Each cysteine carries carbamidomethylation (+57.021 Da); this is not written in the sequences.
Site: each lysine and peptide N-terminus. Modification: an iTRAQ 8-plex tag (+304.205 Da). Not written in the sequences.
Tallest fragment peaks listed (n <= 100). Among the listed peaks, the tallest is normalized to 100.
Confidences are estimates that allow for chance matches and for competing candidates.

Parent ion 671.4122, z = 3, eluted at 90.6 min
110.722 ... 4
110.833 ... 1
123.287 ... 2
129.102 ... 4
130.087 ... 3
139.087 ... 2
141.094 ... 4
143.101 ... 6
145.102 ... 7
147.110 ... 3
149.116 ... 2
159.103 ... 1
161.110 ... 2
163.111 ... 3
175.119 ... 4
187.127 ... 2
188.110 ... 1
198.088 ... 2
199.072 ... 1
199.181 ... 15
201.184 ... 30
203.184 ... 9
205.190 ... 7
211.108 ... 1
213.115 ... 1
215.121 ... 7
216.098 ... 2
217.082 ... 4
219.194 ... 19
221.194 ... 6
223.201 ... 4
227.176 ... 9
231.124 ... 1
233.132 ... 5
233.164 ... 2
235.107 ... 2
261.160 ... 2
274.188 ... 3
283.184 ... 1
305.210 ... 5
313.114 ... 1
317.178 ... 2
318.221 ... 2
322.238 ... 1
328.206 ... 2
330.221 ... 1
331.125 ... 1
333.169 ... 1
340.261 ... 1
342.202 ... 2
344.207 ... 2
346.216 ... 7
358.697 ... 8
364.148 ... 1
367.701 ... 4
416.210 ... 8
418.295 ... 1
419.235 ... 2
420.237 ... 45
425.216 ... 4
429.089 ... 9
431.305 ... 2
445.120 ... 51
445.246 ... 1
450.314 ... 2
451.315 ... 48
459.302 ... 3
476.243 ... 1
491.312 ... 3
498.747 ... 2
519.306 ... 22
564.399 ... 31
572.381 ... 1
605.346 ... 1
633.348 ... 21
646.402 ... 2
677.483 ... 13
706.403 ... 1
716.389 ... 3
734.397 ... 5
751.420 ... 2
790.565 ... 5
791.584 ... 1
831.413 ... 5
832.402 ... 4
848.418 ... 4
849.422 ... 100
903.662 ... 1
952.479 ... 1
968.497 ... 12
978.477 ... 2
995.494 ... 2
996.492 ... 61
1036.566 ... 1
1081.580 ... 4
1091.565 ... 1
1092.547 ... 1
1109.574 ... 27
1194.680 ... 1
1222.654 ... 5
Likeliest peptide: DVNTDFLLILLK
Match confidence: 0.99
Share of listed intensity explained: 63%
Bond coverage: 11 of 11
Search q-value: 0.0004
Source protein: ATP-dependent RNA helicase DHX30 (Dhx30, Q5BJS0)
Protein positions: 565-576
Precursor neutral mass: 2011.215 Da
Order taken from the database: none
Annotated peaks: 198.09 is internal NT-H2O; 199.07 is internal TD-H2O; 199.18 is internal LL-CO; 216.10 is internal NT; 217.08 is internal TD; 227.18 is internal LL; 233.16 is internal FL-CO; 261.16 is internal FL; 274.19 is y2-NH3^2; 305.21 is tag ion; 313.11 is internal NTD-H2O; 331.13 is internal NTD; 340.26 is internal LLI; 364.15 is internal TDF; 420.24 is b1; 451.32 is y1; 491.31 is a2; 519.31 is b2; 564.40 is y2; 605.35 is a3; 633.35 is b3; 677.48 is y3; 706.40 is a4; 716.39 is b4-H2O; 734.40 is b4; 790.57 is y4; 831.41 is b5-H2O; 832.40 is b5-NH3; 849.42 is b5; 968.50 is a6; 978.48 is b6-H2O; 996.49 is b6; 1081.58 is a7; 1091.57 is b7-H2O; 1092.55 is b7-NH3; 1109.57 is b7; 1222.65 is b8

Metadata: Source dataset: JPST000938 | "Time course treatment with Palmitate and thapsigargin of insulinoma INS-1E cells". organism=Rattus rattus. The sample: material: INS-1E insulinoma cells; strain: INS-1E. Enzyme used for proteolysis: trypsin. Mass spectrometer: LTQ Orbitrap Velos. Fragmentation method: HCD.